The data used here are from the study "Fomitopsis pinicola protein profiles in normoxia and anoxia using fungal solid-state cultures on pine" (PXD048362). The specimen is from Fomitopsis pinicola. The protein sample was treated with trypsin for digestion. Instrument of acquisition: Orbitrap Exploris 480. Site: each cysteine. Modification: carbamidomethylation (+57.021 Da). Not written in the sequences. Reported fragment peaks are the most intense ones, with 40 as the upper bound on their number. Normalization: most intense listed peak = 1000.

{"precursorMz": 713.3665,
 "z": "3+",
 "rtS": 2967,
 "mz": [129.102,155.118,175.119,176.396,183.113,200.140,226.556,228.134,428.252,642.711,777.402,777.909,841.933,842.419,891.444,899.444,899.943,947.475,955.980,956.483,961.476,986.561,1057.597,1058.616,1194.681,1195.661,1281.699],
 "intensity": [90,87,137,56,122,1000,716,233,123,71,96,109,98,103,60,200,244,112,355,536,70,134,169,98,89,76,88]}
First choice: NILDESNASHAEVLNDIKR - 0.99
Formula: C89H148N28O33; Monoisotopic mass: 2137.0764 Da; Precursor mass error: +0.6 ppm; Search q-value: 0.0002; From protein: NAD-specific glutamate dehydrogenase (FOMPIDRAFT_1023833, S8E6H1)
Fragment assignments: 175.119 y1, 200.140 a2, 228.134 b2, 777.402 y14^2, 777.909 y14^2 iso1, 841.933 y15^2, 899.444 y16^2, 899.943 y16^2 iso1, 947.475 y17-NH3^2, 955.980 y17^2, 956.483 y17^2 iso1, 986.561 y8, 1057.597 y9, 1194.681 y10, 1281.699 y11